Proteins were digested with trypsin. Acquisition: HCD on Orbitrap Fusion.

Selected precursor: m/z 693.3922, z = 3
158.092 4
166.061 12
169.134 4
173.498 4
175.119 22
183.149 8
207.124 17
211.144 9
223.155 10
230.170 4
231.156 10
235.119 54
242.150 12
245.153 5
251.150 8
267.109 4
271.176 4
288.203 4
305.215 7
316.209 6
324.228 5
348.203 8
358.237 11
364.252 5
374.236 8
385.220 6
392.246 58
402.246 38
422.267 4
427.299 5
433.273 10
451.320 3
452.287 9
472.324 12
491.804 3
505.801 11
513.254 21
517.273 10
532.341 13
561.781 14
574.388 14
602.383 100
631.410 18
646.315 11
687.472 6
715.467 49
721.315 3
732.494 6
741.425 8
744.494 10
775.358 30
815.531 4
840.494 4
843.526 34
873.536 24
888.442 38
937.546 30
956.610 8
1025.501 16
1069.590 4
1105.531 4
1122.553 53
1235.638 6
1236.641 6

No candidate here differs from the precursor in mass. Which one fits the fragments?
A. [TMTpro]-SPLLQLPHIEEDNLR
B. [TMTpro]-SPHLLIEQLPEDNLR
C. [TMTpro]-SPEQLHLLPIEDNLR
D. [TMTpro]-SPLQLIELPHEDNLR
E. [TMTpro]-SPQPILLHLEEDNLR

Choose A, [TMTpro]-SPLLQLPHIEEDNLR.

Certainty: 0.99
Fragment assignments: 602.383 b3+, 392.246 b1+, 235.119 int. PH, 1122.553 y9+, 715.467 b4+, 402.246 y3+, 888.442 y7+, 843.526 b5+, 775.358 y6+, 175.119 y1+, 513.254 y8++, 207.124 int. PH-CO, 1025.501 y8+, 561.781 y9++, 574.388 a3+, 242.150 int. LQ, 646.315 y5+, 517.273 y4+, 223.155 int. HI-CO, 211.144 int. PL, 452.287 int. PLLQ, 251.150 int. HI, 183.149 int. PL-CO, 348.203 int. LPH, 956.610 b6+, 305.215 whole tag, 1236.641 y10+ 13C, 687.472 a4+, 385.220 y3-NH3+, 1235.638 y10+, 324.228 int. PLL, 364.252 a1+, 1105.531 y9-NH3+, 815.531 a5+, 271.176 y2-NH3+, 158.092 y1-NH3+, 288.203 y2+, 721.315 int. PHIEED